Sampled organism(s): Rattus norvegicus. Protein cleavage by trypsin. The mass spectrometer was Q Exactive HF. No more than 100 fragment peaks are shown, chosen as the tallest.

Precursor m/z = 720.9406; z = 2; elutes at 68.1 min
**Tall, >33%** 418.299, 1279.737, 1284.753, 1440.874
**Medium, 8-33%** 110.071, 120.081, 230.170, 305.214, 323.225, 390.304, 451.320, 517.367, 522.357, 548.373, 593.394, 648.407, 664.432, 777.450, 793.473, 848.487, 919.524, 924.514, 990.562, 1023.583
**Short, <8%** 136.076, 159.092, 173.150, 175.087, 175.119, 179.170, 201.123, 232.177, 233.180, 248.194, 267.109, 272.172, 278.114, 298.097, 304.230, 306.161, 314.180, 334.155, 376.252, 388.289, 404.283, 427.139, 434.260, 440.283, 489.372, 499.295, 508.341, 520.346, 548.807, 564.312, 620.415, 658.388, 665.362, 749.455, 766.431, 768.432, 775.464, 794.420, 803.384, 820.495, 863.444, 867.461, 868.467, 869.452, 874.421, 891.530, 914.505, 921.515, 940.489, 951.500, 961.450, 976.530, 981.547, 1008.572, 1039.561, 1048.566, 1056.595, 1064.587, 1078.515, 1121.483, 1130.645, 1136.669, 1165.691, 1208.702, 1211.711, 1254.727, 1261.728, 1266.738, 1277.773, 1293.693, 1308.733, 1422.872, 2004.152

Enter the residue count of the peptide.
It has 8 residues.

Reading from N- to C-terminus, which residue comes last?
K, that is, lysine.

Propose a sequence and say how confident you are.
#1 (tmtpro)-IVMEAAAK(tmtpro) (0.99)

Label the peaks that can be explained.
451.32 y1 | 522.36 y2 | 593.39 y3 | 664.43 y4 | 793.47 y5 | 924.51 y6 | 1023.58 y7 | 418.30 b1 | 517.37 b2 | 648.41 b3 | 777.45 b4 | 848.49 b5 | 919.52 b6 | 990.56 b7 | 775.46 y5-H2O | 390.30 a1 | 489.37 a2 | 620.42 a3 | 749.46 a4 | 820.50 a5 | 891.53 a6 | 1440.87 parent | 305.21 whole tag

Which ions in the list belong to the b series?
b1, b2, b3, b4, b5, b6 and b7.

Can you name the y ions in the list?
y1, y2, y3, y4, y5, y6 and y7.

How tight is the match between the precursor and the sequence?
The error is 0.0 ppm, given a calculated m/z of 720.9406.